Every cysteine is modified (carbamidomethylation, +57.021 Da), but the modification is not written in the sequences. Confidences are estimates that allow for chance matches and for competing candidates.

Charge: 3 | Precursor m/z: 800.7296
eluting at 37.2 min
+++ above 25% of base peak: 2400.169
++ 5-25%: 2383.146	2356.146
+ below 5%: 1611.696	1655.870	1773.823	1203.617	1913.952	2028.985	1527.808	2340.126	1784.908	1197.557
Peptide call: TNRDEEQPARPVHNEGPQIGR - 90%
Chemical formula: C98H158N36O35; Mass error: -0.9 ppm; Precursor neutral mass: 2399.167 Da
Fragment ions: y11 = 1203.617 | y14 = 1527.808 | y15 = 1655.870 | y16 = 1784.908 | y17 = 1913.952 | y18 = 2028.985 | b10 = 1197.557 | b15 = 1773.823 | parent = 2400.169

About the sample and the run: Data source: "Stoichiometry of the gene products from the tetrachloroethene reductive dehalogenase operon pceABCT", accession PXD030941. The digest was prepared with trypsin. Data were collected on Orbitrap Exploris 480.